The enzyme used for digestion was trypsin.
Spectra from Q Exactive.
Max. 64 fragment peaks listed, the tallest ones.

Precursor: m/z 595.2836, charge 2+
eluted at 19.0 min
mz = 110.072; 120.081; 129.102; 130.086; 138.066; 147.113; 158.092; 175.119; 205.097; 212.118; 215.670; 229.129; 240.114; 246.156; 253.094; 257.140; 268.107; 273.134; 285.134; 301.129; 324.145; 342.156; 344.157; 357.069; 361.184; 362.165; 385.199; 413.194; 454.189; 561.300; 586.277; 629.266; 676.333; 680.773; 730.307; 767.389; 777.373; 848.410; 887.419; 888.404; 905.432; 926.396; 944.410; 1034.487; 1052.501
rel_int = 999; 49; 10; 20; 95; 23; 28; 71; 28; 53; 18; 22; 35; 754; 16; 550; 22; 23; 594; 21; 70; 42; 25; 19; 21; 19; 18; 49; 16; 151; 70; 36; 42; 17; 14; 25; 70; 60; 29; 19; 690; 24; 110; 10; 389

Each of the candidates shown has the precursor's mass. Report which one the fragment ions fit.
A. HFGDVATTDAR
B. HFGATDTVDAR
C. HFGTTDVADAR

Which one? B, HFGATDTVDAR. b and y ions matched in the spectrum: 9 for A, 14 for B and 9 for C.

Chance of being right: 99%
Fragment matches:
110.072 → imm(H)
246.156 → y2
905.432 → y9
285.134 → b2
257.140 → a2
1052.501 → y10
561.300 → y5
944.410 → b9
175.119 → y1
586.277 → prec-H2O++
324.145 → b3-H2O
777.373 → y7
848.410 → y8
120.081 → imm(F)
413.194 → b4
342.156 → b3
676.333 → y6
629.266 → b6
887.419 → y9-H2O
158.092 → y1-NH3
205.097 → internal FG
344.157 → y3-NH3
926.396 → b9-H2O
229.129 → y2-NH3
361.184 → y3
888.404 → y9-NH3
385.199 → a4
1034.487 → y10-H2O